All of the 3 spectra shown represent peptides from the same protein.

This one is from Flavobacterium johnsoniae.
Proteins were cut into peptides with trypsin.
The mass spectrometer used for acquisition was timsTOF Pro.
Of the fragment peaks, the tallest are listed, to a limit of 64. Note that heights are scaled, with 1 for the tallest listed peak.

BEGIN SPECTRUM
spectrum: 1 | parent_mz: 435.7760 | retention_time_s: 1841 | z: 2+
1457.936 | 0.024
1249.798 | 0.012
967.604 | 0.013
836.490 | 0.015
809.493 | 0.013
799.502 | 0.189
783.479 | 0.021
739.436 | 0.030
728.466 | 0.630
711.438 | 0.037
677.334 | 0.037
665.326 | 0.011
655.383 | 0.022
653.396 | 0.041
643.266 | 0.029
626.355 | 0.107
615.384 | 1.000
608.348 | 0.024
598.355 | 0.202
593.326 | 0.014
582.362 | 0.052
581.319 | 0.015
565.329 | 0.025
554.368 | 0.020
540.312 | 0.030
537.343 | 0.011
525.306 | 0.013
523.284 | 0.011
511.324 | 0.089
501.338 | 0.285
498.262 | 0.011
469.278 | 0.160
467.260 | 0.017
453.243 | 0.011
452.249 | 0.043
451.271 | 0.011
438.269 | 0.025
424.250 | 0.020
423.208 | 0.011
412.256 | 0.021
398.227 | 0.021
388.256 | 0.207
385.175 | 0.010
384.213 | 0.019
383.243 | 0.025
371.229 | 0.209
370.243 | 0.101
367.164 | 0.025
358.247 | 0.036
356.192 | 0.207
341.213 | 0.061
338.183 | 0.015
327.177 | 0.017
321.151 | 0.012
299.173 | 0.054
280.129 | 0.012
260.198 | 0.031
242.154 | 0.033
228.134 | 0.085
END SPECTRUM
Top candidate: AAINIQLK - 0.99
Fragment annotation: {"y2": 260.20, "y3": 388.26, "y4": 501.34, "y5": 615.38, "y6": 728.47, "y7": 799.50, "y3-H2O": 370.24, "y3-NH3": 371.23, "y5-NH3": 598.36, "y6-NH3": 711.44, "internal IN": 228.13, "internal AIN": 299.17, "internal NIQ": 356.19, "internal AINI": 412.26, "internal INIQ": 469.28}

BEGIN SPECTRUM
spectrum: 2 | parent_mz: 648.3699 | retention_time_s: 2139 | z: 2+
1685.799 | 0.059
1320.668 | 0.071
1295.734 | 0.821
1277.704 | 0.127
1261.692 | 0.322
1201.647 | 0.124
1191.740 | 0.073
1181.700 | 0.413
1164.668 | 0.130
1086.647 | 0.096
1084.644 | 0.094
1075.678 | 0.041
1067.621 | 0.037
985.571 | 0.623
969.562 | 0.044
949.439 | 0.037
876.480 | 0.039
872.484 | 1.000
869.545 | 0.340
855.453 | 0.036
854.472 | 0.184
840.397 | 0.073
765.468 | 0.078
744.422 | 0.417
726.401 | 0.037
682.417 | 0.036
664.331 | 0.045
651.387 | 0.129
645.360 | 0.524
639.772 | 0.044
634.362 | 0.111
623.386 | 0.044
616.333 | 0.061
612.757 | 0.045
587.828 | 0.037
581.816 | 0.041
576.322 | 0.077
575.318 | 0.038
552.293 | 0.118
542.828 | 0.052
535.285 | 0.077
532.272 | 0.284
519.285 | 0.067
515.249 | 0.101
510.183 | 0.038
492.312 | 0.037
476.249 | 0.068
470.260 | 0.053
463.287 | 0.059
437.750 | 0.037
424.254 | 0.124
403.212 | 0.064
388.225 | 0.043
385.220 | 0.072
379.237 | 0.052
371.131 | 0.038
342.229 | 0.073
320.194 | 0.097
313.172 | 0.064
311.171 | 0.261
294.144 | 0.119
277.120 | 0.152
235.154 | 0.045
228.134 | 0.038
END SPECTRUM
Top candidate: NPVIQVLEQQK - 0.99
Fragment annotation: {"y4": 532.27, "y5": 645.36, "y6": 744.42, "y7": 872.48, "y8": 985.57, "y9": 1084.64, "y9++": 542.83, "y10": 1181.70, "b3": 311.17, "b4": 424.25, "b6": 651.39, "y3-H2O": 385.22, "y4-NH3": 515.25, "y6-H2O": 726.40, "y7-H2O": 854.47, "y7-NH3": 855.45, "y9-NH3": 1067.62, "y10-NH3": 1164.67, "b3-NH3": 294.14, "b5-NH3": 535.29, "b6-NH3": 634.36, "b8-NH3": 876.48, "a6": 623.39, "precursor": 1295.73, "internal QV": 228.13, "internal QVLE": 470.26}

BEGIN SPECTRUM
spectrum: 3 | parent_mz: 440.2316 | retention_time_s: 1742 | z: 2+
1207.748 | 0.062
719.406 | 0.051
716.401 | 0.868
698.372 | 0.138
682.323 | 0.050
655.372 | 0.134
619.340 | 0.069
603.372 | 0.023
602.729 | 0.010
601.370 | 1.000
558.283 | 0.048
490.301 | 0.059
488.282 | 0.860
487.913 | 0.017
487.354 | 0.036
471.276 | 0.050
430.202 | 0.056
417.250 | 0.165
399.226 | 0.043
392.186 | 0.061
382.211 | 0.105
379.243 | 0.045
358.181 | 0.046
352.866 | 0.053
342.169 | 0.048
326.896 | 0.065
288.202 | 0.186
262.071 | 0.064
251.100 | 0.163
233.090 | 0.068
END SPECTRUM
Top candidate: YDIAELR - 0.99
Fragment annotation: {"y2": 288.20, "y3": 417.25, "y4": 488.28, "y5": 601.37, "y6": 716.40, "b3": 392.19, "a2": 251.10}

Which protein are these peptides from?
Cobalt-zinc-cadmium resistance protein CzcA (SAMN05444388_1253, A0A1M6Y2J2).

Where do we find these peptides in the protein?
YDIAELR (155-161), AAINIQLK (1221-1228), NPVIQVLEQQK (1270-1280).

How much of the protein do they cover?
Residues covered: 26; residues in the protein: 1446; coverage: 2%.